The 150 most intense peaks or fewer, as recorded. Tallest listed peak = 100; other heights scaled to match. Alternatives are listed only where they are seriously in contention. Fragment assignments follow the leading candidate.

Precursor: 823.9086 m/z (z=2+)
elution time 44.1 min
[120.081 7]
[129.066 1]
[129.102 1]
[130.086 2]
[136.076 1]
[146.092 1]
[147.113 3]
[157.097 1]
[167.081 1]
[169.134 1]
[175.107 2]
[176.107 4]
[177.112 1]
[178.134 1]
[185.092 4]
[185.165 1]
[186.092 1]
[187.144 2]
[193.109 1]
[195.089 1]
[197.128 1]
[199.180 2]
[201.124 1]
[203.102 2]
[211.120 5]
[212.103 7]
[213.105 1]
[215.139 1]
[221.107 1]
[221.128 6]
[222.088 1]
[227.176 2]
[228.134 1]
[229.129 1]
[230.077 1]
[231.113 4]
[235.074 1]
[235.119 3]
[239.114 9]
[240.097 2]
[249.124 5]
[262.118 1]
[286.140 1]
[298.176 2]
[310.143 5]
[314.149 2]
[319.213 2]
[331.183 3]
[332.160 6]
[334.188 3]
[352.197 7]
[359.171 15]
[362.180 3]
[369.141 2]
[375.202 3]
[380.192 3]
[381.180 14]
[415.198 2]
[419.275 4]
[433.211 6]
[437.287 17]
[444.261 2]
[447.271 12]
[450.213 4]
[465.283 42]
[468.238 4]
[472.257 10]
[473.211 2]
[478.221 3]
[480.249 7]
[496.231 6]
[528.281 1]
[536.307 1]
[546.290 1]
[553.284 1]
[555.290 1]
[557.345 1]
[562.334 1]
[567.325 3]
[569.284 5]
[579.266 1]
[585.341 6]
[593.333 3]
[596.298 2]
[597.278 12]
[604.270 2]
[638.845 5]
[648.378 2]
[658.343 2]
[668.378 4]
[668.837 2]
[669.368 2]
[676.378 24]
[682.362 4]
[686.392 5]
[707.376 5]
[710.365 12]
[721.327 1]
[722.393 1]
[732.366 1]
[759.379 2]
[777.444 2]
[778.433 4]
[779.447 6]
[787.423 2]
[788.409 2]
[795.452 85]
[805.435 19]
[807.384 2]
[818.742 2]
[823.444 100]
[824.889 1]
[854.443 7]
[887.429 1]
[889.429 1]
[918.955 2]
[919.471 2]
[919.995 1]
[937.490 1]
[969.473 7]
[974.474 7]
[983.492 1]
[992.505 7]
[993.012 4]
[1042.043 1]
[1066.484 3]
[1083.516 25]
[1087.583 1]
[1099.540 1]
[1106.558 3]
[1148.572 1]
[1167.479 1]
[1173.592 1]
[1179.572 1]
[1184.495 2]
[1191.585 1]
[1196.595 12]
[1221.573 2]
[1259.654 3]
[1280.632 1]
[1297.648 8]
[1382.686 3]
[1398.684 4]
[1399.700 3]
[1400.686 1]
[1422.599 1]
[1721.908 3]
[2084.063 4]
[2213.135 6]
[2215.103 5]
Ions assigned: 147.113 [y1], 381.180 [y3], 480.249 [y4], 593.333 [y5], 707.376 [y6], 854.443 [y7], 969.473 [y8], 1083.516 [y9], 1196.595 [y10], 1297.648 [y11], 1398.684 [y12], 249.124 [b2], 129.102 [y1-H2O], 130.086 [y1-NH3], 1066.484 [y9-NH3], 1179.572 [y10-NH3], 1280.632 [y11-NH3], 231.113 [b2-H2O], 332.160 [b3-H2O], 433.211 [b4-H2O], 546.290 [b5-H2O], 221.128 [a2], 375.202 [int(FNL)], 120.081 [F immonium]
Ranked matches:
- FTTTLNDFNLVSM[+15.9949]K, secure
Elemental formula: C73H115N17O24S
Calculated monoisotopic mass: 1645.8022 Da
Intensity explained: 19%
Backbone bonds with an ion: 11 of 13
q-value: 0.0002
Order not fixed by the main ion series: F1-T2, S12-M13

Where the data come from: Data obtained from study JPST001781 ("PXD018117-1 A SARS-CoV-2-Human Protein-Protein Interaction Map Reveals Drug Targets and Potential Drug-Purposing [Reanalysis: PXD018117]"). Protease: trypsin. MS instrument: Q Exactive Plus.